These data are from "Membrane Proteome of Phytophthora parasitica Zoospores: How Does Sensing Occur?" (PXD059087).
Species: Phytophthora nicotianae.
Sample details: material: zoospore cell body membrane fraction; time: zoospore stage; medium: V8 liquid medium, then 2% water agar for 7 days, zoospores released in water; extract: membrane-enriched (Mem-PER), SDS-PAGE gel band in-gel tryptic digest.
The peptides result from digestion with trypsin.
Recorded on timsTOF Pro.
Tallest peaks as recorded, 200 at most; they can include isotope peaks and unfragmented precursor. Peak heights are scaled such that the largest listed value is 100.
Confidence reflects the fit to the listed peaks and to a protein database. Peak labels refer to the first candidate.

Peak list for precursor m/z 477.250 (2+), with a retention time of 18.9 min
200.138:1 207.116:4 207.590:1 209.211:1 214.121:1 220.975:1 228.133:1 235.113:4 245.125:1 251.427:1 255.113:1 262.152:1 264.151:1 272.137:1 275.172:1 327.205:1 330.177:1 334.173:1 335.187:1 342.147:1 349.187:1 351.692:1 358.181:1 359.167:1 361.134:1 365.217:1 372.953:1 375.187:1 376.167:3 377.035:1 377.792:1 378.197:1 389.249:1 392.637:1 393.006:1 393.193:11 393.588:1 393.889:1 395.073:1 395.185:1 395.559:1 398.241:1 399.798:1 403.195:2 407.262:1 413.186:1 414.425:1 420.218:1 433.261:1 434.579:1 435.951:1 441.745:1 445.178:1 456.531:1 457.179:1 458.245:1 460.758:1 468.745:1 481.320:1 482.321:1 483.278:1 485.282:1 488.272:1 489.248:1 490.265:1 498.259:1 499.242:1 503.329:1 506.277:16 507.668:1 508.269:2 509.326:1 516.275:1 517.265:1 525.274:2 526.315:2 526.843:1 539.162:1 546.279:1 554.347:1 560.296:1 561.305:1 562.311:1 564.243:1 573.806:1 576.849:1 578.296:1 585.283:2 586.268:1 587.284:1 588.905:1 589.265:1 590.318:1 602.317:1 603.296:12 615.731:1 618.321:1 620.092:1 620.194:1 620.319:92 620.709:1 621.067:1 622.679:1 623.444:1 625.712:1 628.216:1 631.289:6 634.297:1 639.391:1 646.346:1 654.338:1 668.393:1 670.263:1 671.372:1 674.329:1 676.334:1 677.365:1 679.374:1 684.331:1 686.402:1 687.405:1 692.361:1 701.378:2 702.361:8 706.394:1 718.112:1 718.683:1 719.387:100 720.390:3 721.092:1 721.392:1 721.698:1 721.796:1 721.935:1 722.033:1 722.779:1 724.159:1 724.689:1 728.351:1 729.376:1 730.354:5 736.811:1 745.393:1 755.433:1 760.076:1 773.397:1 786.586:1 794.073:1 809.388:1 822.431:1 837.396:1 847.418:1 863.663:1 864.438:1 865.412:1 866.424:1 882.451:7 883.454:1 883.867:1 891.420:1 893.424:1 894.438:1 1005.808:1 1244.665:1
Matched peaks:
y2 262.152
y3 393.193
y4 506.277
y5 620.319
y6 719.387
y7 882.451
b3 334.173
b5 561.305
y2-17 245.125
y3-18 375.187
y3-17 376.167
y4-18 488.272
y4-17 489.248
y5-18 602.317
y5-17 603.296
y6-18 701.378
y6-17 702.361
y7-18 864.438
b6-18 674.329
a2 207.116
int NI-28 200.138
int VN 214.121
int NI 228.133
int VNI 327.205
int VNIM 458.245
int YVNI 490.265
b5 isotope 562.311
y6 isotope 720.390
y6 2nd isotope 721.392
y7 isotope 883.454
First choice: AYVNIMSR, probability 99%
Mods: none | Chemical formula: C41H68N12O12S | Calculated mass: 952.4800 Da | Intensity explained: 80% | Cleavages seen: 6 of 7 | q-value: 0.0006